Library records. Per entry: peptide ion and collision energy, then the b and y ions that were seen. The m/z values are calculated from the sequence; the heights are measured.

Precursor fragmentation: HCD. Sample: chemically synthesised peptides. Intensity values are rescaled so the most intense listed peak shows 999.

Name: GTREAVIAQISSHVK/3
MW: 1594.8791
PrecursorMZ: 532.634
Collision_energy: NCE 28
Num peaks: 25
147.1128 154 y1
246.1812 61 y2
279.1557 15 y5^2+
307.6665 77 b6^2+
335.6978 138 y6^2+
364.2085 138 b7^2+
383.2401 61 y3
399.7271 292 y7^2+
435.2456 184 y8^2+
463.7563 169 b9^2+
470.2722 138 y4
491.7876 61 y9^2+
515.2573 123 b5
520.2984 46 b10^2+
557.3042 907 y5
563.8144 15 b11^2+
614.3256 999 b6
670.3882 738 y6
675.8599 46 b13^2+
725.3940 46 b14^2+
727.4097 599 b7
798.4468 661 y7
869.4839 323 y8
926.5054 307 b9
982.5680 46 y9

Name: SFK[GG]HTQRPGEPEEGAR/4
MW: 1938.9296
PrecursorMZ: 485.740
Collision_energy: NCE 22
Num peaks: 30
175.1190 20 y1
216.6137 40 y4^2+
235.1077 70 b2
246.1561 30 y2
303.1775 440 y3
307.6559 30 b4^2+
329.6614 579 y6^2+
358.1797 20 b5^2+
409.2022 50 y11^3+
428.2144 260 b10^3+
432.2201 849 y4
442.8847 40 y12^3+
460.5653 160 b11^3+
488.5710 70 y13^3+
500.2596 30 b7^2+
503.5795 549 b12^3+
546.5938 270 b13^3+
549.2703 20 y10^2+
561.2627 140 y5
569.2837 529 y14^3+
577.2967 20 b9^2+
613.2996 170 y11^2+
614.3045 60 b4
618.3065 80 y15^3+
641.8180 999 b10^2+
658.3155 120 y6
663.8235 110 y12^2+
690.3444 40 b11^2+
732.3529 30 y13^2+
754.8657 330 b12^2+

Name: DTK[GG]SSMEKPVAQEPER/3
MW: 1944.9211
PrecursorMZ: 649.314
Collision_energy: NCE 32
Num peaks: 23
175.1190 50 y1
217.0819 40 b2
401.2143 180 y3
459.2198 130 b3
463.2405 220 y8^2+
527.2880 120 y9^2+
530.2569 100 y4
546.2518 20 b4
591.8093 30 y10^2+
657.3295 40 y11^2+
658.3155 150 y5
700.8456 180 y12^2+
729.3526 390 y6
744.3616 509 y13^2+
764.3243 10 b6
828.4210 150 y7
865.4305 130 y14^2+
893.3669 30 b7
925.4738 999 y8
1053.5687 70 y9
1182.6113 30 y10
1313.6519 20 y11
1400.6838 10 y12

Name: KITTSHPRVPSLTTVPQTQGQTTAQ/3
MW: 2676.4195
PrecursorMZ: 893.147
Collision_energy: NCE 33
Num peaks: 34
147.0764 859 y1
218.1135 509 y2
242.1863 40 b2
319.1612 110 y3
343.2340 40 b3
420.2089 110 y4
444.2816 30 b4
461.2669 20 b8^2+
510.8011 40 b9^2+
531.3137 20 b5
548.2675 20 y5
602.8435 40 b11^2+
605.2889 60 y6
659.3855 100 b12^2+
668.3726 210 b6
709.9094 180 b13^2+
733.3475 20 y7
760.4332 480 b14^2+
765.4254 30 b7
809.9674 999 b15^2+
834.3952 20 y8
858.4938 40 b16^2+
921.5265 30 b8
922.5231 180 b17^2+
973.0469 90 b18^2+
1020.5949 60 b9
1037.0762 90 b19^2+
1059.5065 200 y10
1065.5869 90 b20^2+
1129.6162 80 b21^2+
1180.1400 20 b22^2+
1230.6639 20 b23^2+
1266.1825 20 b24^2+
1618.9275 20 b15

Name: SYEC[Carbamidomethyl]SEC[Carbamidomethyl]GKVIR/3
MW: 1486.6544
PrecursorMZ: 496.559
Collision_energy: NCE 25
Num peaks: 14
175.1190 20 y1
251.1026 160 b2
288.2030 10 y2
366.7129 30 y6^2+
380.1452 30 b3
387.2714 20 y3
431.2342 20 y7^2+
474.7502 140 y8^2+
554.7655 420 y9^2+
572.3879 20 y5
619.2868 999 y10^2+
700.8185 50 y11^2+
732.4185 30 y6
948.4931 30 y8

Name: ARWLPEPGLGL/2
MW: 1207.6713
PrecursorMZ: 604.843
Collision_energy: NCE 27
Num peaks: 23
132.1019 90 y1
189.1234 340 y2
228.1455 20 b2
302.2074 60 y3
312.6844 10 b5^2+
359.2289 20 y4
377.2057 20 b6^2+
414.2248 20 b3
425.7321 20 b7^2+
454.2429 150 b8^2+
456.2816 949 y5
510.7849 170 b9^2+
527.3089 480 b4
539.2957 130 b10^2+
585.3243 10 y6
624.3616 30 b5
682.3770 190 y7
753.4042 999 b6
795.4611 20 y8
850.4570 10 b7
907.4785 430 b8
1020.5625 320 b9
1077.5840 110 b10

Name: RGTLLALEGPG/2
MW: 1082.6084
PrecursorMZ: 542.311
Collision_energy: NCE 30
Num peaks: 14
173.0921 999 y2
230.1135 619 y3
306.6950 20 b6^2+
359.1561 70 y4
363.2371 40 b7^2+
427.7584 20 b8^2+
428.2616 40 b4
472.2402 30 y5
541.3456 100 b5
543.2773 20 y6
612.3828 270 b6
725.4669 320 b7
854.5094 599 b8
911.5309 609 b9

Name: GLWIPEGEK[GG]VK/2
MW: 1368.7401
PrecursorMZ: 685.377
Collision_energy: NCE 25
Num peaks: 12
147.1128 10 y1
171.1128 10 b2
357.1921 480 b3
450.7429 100 y7^2+
470.2762 120 b4
507.2849 30 y8^2+
600.3246 20 y9^2+
674.3832 20 y5
803.4258 20 y6
900.4785 999 y7
1013.5626 80 y8
1199.6418 10 y9

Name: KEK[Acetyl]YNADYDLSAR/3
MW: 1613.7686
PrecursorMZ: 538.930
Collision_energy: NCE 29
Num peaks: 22
175.1190 90 y1
223.6397 30 y4^2+
246.1561 90 y2
258.1448 30 b2
333.1881 549 y3
353.1819 130 b5^2+
362.6848 80 y6^2+
388.7005 270 b6^2+
428.2504 280 b3
446.2140 40 b7^2+
446.2722 779 y4
561.2991 999 y5
591.3137 220 b4
705.3566 280 b5
724.3624 629 y6
776.3937 150 b6
839.3893 390 y7
891.4207 549 b7
910.4265 80 y8
1024.4694 20 y9
1054.4840 20 b8
1169.5110 90 b9

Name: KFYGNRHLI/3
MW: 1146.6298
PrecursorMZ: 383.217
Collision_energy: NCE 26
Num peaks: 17
132.1019 220 y1
245.1860 180 y2
276.1707 20 b2
355.2088 70 y6^2+
382.2449 20 y3
383.7034 40 b6^2+
436.7405 440 y7^2+
439.2340 30 b3
452.2328 649 b7^2+
508.7749 290 b8^2+
510.2747 999 y8^2+
538.3460 20 y4
652.3889 40 y5
709.4104 420 y6
766.3995 30 b6
872.4737 130 y7
903.4584 30 b7